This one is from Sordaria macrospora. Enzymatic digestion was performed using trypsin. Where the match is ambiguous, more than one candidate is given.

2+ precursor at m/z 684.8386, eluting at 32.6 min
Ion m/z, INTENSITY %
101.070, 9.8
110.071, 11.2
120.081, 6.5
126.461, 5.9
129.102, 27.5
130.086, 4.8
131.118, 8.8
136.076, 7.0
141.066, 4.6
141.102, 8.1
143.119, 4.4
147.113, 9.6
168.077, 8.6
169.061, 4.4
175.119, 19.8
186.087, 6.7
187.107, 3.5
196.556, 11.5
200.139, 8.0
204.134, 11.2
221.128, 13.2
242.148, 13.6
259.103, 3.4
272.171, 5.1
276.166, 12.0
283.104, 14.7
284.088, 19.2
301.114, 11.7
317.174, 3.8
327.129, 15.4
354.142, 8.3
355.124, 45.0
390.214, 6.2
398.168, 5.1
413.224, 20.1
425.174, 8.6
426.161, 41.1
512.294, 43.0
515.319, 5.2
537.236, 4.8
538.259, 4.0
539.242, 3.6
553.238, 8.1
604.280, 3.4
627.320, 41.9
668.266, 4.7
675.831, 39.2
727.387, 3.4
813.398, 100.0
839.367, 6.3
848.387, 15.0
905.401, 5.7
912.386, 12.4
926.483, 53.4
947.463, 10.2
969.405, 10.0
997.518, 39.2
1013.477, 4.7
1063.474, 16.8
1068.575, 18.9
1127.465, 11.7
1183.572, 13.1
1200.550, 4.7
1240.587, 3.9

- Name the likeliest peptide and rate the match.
  1. QGDAALWDVHTR [99%]

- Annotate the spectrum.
  175.119 -> y1 | 276.166 -> y2 | 413.224 -> y3 | 512.294 -> y4 | 627.320 -> y5 | 813.398 -> y6 | 926.483 -> y7 | 997.518 -> y8 | 186.087 -> b2 | 301.114 -> b3 | 168.077 -> b2-H2O | 169.061 -> b2-NH3 | 283.104 -> b3-H2O | 284.088 -> b3-NH3 | 354.142 -> b4-H2O | 355.124 -> b4-NH3 | 425.174 -> b5-H2O | 426.161 -> b5-NH3 | 538.259 -> b6-H2O | 539.242 -> b6-NH3 | 839.367 -> b8-H2O | 101.070 -> a1 | 675.831 -> prec-H2O(2+) | 110.071 -> immonium H

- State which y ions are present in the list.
  y1, y2, y3, y4, y5, y6, y7 and y8.

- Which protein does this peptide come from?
  Rhamnogalacturonase A/B/Epimerase-like pectate lyase domain-containing protein (SMACR_09511, A0A8S8ZC93), residues 701 to 712.